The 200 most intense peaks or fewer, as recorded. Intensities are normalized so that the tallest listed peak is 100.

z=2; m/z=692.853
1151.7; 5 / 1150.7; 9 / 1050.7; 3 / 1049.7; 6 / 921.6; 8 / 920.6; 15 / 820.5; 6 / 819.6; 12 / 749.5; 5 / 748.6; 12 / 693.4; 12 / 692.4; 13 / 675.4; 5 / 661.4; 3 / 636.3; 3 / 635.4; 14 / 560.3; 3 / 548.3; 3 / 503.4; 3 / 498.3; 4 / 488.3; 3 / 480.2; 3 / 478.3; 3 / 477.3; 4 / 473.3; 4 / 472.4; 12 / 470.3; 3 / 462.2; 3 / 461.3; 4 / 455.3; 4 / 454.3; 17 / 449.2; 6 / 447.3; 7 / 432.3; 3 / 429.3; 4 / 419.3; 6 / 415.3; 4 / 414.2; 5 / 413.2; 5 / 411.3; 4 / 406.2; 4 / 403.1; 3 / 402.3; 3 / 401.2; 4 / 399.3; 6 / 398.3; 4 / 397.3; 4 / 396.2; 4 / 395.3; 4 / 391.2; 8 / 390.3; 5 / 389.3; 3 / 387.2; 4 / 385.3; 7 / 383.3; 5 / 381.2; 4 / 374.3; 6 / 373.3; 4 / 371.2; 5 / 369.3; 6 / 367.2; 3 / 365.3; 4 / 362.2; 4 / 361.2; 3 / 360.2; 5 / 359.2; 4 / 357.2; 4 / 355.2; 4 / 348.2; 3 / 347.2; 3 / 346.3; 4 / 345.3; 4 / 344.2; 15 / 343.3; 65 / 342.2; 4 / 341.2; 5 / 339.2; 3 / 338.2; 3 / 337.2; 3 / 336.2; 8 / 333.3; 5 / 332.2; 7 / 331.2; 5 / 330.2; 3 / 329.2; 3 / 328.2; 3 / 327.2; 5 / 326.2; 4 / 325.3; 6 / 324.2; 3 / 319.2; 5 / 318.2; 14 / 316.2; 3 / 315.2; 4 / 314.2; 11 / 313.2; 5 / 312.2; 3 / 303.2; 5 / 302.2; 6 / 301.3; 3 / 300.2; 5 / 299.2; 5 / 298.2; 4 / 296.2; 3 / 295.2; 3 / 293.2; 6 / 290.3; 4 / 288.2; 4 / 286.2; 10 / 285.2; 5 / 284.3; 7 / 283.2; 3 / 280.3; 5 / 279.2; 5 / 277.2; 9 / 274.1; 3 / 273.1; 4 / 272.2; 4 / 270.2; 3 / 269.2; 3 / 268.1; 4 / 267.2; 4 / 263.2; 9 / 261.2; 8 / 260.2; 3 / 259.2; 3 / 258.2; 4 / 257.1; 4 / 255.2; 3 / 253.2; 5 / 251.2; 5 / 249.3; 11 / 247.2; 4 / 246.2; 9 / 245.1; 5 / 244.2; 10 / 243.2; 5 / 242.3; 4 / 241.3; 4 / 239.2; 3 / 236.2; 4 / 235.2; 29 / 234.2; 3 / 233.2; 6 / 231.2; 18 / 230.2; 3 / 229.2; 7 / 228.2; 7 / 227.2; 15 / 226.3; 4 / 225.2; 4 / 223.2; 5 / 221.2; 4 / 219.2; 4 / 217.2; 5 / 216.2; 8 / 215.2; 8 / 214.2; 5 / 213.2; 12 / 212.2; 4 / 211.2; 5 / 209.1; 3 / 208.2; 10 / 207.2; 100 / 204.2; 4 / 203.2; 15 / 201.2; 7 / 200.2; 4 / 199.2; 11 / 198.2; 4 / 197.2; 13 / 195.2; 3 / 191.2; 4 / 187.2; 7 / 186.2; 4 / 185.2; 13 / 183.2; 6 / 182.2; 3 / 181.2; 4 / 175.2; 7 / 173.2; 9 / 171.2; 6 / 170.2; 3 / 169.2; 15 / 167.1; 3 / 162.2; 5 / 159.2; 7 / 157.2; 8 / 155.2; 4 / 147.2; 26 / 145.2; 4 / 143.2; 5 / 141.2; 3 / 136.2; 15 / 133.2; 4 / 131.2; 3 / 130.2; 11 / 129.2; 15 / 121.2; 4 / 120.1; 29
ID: SFTETALYEPVK [almost certain, 99%]
Mods: none
Calculated mass: 1383.6922 Da
Intensity explained: 32%
Bonds covered: 10 of 11
Protein: Hypoxia up-regulated protein 1 (LOC551763, A0A7M7R7W3)
Protein's organism: Apis mellifera
Order not fixed by the main ion series: S1-F2
Ions assigned: y1 (147.2), y2 (246.2), y3 (343.3), y4 (472.4), y5 (635.4), y6 (748.6), y7 (819.6), y8 (920.6), y10 (1150.7), b2 (235.2), b3 (336.2), y1-18 (129.2), y4-18 (454.3), b3-18 (318.2), b4-18 (447.3), a2 (207.2), imm F (120.1), imm Y (136.2), y4 isotope (473.3), y5 isotope (636.3), y6 isotope (749.5), y7 isotope (820.5), y8 isotope (921.6), y10 isotope (1151.7)

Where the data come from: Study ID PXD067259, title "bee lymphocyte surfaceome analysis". Species sampled: Apis mellifera. Hemolymph hemocytes pelleted, washed with EDTA-DPBS or EDTA-ABC, cell-surface shaving with trypsin 1 h at 37°C, supernatant further digested 16 h, Omix tip cleanup; nano LC (uPAC column) on Orbitrap Exploris 240, 60 min DDA shotgun. Experimental condition: material: hemocytes; extract: cell-surface tryptic shaving peptides. The digesting enzyme was trypsin. Instrument used: Orbitrap Exploris 240. Fragmentation used: HCD. Expect fragment mass errors of up to 0.5 m/z.